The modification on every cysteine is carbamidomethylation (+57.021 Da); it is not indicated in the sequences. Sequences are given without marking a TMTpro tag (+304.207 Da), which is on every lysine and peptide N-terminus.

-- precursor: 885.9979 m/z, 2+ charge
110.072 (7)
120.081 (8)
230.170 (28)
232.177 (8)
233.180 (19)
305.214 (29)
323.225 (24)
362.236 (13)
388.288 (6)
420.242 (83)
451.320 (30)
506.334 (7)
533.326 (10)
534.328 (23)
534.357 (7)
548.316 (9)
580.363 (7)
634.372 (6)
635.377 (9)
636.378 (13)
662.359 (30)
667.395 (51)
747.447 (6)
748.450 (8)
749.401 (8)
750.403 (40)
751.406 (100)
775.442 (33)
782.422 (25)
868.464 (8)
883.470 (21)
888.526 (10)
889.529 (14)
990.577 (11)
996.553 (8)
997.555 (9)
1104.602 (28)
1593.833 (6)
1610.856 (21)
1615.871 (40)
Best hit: GWNILTN[Deamidated]SEK
Confidence: 0.99
Mods: deamidation on N7
Chemical formula: C67[13C]14H129N15[15N]4O24
Monoisotopic mass: 1769.9809 Da
Precursor error: +0.2 ppm
Share of listed intensity explained: 38%
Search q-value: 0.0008
Protein: NADH-ubiquinone oxidoreductase 75 kDa subunit, mitochondrial (NDUFS1, A0A9F2R522)
Neutral mass: 1769.981 Da
Ion assignments:
667.395 → y3
775.442 → b4
662.359 → b3
451.320 → y1
305.214 → intact tag
1104.602 → b7
782.422 → y4
883.470 → y5
362.236 → b1
888.526 → b5
548.316 → b2
997.555 → y6 13C
996.553 → y6
580.363 → y2
747.447 → a4

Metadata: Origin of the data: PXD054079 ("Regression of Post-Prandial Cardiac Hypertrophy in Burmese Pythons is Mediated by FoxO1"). The sample is from Python bivittatus. The sample: material: heart ventricle tissue; mixed: pooled feeding timepoints (TMT multiplex). Digest: trypsin. The data come from Q Exactive HF-X. Where isotope peaks gave a fragment's charge, it was converted to its singly charged m/z.